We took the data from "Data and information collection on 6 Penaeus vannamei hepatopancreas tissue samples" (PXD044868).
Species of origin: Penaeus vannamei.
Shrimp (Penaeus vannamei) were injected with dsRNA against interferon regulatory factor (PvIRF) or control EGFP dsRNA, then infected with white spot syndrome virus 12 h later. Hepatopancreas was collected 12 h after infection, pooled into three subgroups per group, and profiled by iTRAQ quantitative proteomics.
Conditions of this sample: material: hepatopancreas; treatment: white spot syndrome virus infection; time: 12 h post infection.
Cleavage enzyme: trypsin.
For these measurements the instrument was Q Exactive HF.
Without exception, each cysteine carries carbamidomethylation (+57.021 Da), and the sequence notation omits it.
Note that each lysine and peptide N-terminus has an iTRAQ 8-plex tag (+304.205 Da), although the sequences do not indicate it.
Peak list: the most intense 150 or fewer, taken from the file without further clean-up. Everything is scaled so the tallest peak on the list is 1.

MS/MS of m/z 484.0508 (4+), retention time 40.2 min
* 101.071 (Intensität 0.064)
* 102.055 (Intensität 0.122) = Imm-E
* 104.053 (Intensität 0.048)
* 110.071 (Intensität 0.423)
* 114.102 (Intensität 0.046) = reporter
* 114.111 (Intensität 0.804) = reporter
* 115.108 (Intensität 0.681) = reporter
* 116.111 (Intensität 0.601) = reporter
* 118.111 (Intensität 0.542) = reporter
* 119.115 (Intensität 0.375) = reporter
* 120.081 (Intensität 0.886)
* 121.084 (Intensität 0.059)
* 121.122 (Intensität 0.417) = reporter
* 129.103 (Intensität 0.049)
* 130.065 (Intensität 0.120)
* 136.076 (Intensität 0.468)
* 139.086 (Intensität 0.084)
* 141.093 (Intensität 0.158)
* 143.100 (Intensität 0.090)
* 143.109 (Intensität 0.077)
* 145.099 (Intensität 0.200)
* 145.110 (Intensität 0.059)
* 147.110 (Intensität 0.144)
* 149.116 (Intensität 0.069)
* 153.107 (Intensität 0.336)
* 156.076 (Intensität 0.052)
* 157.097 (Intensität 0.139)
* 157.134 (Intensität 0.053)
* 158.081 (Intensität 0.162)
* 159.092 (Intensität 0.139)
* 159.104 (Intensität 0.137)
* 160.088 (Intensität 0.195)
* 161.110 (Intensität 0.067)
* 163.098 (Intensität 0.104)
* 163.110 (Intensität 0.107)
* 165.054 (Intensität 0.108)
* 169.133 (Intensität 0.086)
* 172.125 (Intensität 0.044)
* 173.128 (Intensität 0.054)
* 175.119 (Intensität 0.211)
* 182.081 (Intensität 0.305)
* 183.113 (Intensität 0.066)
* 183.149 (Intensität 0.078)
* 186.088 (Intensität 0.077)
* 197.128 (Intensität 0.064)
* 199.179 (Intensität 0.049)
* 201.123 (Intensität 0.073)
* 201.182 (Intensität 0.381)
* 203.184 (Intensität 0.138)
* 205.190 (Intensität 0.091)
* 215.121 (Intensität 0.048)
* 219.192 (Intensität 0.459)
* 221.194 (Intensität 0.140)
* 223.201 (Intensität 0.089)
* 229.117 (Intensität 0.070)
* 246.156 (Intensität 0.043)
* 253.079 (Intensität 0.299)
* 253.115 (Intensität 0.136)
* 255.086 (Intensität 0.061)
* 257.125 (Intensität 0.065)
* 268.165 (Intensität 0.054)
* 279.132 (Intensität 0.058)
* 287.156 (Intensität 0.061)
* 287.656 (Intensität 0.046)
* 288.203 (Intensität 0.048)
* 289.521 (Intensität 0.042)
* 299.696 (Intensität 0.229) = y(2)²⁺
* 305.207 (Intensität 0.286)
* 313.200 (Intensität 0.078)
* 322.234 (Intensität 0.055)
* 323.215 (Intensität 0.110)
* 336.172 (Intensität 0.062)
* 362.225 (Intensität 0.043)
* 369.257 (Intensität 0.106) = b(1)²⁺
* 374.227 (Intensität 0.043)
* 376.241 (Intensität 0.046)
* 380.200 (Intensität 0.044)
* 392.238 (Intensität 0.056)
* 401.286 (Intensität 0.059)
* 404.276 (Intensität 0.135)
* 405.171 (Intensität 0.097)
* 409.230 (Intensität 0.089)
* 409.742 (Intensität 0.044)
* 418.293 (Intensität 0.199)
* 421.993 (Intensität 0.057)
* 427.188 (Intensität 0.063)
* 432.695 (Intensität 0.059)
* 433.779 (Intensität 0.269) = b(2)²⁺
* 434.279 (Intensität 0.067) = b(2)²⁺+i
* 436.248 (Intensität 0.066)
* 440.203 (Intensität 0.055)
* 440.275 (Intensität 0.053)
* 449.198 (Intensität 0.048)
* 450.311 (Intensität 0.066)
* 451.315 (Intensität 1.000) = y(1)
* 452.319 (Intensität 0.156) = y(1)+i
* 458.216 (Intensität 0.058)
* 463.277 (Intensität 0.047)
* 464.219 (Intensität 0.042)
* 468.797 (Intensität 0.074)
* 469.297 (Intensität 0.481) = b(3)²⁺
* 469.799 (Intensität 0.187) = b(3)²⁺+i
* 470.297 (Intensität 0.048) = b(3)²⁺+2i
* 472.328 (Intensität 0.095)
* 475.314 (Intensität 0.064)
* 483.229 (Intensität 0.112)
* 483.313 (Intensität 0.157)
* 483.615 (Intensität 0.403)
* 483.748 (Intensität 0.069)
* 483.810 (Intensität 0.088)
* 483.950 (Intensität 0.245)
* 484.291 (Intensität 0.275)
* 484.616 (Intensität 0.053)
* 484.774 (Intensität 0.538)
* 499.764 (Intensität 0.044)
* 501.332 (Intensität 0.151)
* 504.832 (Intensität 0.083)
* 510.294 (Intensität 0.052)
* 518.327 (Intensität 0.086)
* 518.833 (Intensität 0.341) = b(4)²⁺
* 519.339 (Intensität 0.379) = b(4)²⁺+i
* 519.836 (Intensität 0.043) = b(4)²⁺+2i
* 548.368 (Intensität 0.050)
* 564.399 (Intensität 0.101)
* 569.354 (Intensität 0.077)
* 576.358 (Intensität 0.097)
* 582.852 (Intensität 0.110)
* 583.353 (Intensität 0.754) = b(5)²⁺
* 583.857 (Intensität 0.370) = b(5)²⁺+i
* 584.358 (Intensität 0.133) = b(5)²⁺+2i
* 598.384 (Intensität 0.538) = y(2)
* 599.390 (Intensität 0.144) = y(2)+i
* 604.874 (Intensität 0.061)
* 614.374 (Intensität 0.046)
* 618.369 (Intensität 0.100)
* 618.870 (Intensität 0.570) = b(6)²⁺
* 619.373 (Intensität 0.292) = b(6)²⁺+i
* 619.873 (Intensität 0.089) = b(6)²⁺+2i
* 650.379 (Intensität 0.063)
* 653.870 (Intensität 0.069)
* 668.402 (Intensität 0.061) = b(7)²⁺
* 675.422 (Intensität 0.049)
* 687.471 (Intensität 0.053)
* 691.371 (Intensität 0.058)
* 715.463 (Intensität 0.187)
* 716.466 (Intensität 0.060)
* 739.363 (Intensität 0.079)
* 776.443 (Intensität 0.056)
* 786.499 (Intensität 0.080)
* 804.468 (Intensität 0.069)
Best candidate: KEAVEAVFK (almost certain, 99%)
Chemical formula: C68[13C]21H149N20[15N]3O23; Precursor mass error: -3.7 ppm; Explained intensity: 41%; Bond coverage: 8 of 8; Protein: Crustacean calcium-binding protein 23 (C7M84_003730, A0A3R7QTG8)